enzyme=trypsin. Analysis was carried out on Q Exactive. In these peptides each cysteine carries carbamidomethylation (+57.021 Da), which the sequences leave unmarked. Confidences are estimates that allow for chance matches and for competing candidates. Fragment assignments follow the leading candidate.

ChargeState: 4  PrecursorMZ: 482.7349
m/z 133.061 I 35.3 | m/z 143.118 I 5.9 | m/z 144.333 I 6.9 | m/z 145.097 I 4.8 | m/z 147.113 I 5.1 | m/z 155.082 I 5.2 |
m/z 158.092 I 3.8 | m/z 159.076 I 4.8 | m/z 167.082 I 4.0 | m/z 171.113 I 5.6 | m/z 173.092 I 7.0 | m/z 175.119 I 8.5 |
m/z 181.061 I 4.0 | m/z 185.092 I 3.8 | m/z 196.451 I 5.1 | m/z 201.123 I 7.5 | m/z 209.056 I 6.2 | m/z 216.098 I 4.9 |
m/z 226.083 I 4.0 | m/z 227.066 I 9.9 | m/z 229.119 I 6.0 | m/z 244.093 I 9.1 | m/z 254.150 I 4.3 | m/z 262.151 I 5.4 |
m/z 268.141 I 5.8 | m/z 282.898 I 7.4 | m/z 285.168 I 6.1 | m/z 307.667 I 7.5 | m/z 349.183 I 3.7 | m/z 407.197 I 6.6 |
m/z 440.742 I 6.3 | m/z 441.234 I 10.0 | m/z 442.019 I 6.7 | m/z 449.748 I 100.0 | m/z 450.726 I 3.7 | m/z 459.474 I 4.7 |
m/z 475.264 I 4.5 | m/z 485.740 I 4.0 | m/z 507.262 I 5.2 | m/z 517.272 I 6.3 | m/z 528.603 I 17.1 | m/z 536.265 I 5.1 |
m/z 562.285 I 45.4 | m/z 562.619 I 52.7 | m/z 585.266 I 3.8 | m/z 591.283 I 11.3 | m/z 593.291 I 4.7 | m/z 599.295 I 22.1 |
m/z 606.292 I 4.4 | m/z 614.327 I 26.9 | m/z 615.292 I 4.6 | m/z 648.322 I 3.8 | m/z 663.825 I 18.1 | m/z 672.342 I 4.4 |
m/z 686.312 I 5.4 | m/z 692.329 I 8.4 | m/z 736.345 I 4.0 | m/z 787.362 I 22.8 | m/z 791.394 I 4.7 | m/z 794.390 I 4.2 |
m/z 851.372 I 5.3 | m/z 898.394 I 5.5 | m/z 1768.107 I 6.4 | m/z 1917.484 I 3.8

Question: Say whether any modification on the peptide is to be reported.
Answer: No modification to report.

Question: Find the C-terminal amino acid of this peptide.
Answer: Arginine, R.

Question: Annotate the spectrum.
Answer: 175.119: y1, 262.151: y2, 349.183: y3, 517.272: y5, 614.327: y6, 307.667: y6²⁺, 449.748: y8²⁺, 507.262: y9²⁺, 615.292: y11²⁺, 663.825: y12²⁺, 528.603: y14³⁺, 562.285: y15³⁺, 244.093: b2, 158.092: y1-NH3, 440.742: y8-H2O²⁺, 441.234: y8-NH3²⁺, 606.292: y11-H2O²⁺, 226.083: b2-H2O, 227.066: b2-NH3, 898.394: b8-NH3, 216.098: a2, 159.076: int. AS, 167.082: int. PS-H2O, 185.092: int. PS, 285.168: int. QR, 562.619: y15³⁺ isotope

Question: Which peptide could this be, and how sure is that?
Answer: DQTTRPSEDQRPPASSR
Conf.: 0.99

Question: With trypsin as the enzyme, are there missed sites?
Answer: None were missed.

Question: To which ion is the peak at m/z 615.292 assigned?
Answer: m/z 615.292 represents y11²⁺, namely the last 11 residues (SEDQRPPASSR), charge 2+.